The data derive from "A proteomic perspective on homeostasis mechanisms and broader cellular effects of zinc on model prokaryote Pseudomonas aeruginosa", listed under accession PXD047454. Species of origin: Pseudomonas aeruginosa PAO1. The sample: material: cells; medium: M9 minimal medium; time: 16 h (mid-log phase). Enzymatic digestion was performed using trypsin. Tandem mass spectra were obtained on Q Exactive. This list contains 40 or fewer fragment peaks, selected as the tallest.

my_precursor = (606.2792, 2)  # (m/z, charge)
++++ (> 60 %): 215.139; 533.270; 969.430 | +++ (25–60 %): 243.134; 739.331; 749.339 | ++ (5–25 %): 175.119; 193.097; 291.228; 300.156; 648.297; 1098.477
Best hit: IEGYTDSVGDR (very strong)
Modified residues: none
Mass error: -2.3 ppm
Share of listed intensity explained: 86%
Backbone bonds with an ion: 7 of 10
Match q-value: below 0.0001
Source protein: Probable outer membrane protein (PA2900, Q9HZU7)
Position in protein: 190-200
Taxon: Pseudomonas aeruginosa
Observed mass: 1210.544 Da
Order taken from the database: S7-D10
Peak identities: y1+ at 175.119; y5+ at 533.270; y6+ at 648.297; y7+ at 749.339; y9+ at 969.430; y10+ at 1098.477; b2+ at 243.134; b3+ at 300.156; a2+ at 215.139